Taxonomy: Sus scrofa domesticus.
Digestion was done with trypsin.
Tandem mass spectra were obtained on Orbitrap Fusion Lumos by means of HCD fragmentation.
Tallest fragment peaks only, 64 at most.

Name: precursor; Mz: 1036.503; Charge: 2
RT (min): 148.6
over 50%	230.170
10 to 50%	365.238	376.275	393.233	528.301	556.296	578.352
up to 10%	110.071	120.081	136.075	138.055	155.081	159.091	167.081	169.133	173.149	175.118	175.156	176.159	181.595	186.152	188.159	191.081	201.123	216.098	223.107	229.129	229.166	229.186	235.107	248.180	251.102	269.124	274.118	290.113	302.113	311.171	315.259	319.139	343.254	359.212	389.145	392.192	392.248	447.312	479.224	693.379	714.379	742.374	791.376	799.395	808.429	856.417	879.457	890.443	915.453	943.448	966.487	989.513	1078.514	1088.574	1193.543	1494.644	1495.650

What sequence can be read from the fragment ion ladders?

Precursor m/z 1036.503, charge 2+, neutral mass 2070.991 Da.

Series: y; read from: C-terminus; start: water plus a proton (19.018):
y1 376.275: +357.257 = K(+229.16)
y2 447.312: +71.037 = A
y3 578.352: +131.040 = M
y4 693.379: +115.027 = D
y5 879.457: +186.078 = W
y6 966.487: +87.030 = S
Last y ion to MH+: 1105.51 = an open gap

b ladder, read from the N-terminal end, beginning with a proton (1.007):
b1 393.233: +392.226 = Y with the terminal +229.16
b2 556.296: +163.063 = Y
b3 742.374: +186.078 = W
b4 799.395: +57.021 = G
b5 856.417: +57.022 = G
b6 943.448: +87.031 = S
b8 1193.543: +250.095 = a gap consistent with S + Y
b10 1494.644: +301.101 = a gap consistent with D + W
Subtracting water and the last b ion from MH+: 559.34 = an open gap

b 943.448 plus y 966.487 differs from the neutral mass plus two protons by 163.07 = Y

The matching sequence is [+229.1629]-YYWGGSYSWDMAK[+229.1629], which has a calculated mass of 2070.992 Da.

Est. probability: 99%
Matched peaks: 136.075 [imm. Y], 159.091 [imm. W], 223.107 [int. SY-CO], 230.170 [whole tag], 251.102 [int. SY], 274.118 [int. SW], 302.113 [int. WD], 365.238 [a(1)], 376.275 [y(1)], 389.145 [int. SWD], 393.233 [b(1)], 447.312 [y(2)], 528.301 [a(2)], 556.296 [b(2)], 578.352 [y(3)], 693.379 [y(4)], 714.379 [a(3)], 742.374 [b(3)], 799.395 [b(4)], 856.417 [b(5)], 879.457 [y(5)], 915.453 [a(6)], 943.448 [b(6)], 966.487 [y(6)], 1193.543 [b(8)], 1494.644 [b(10)]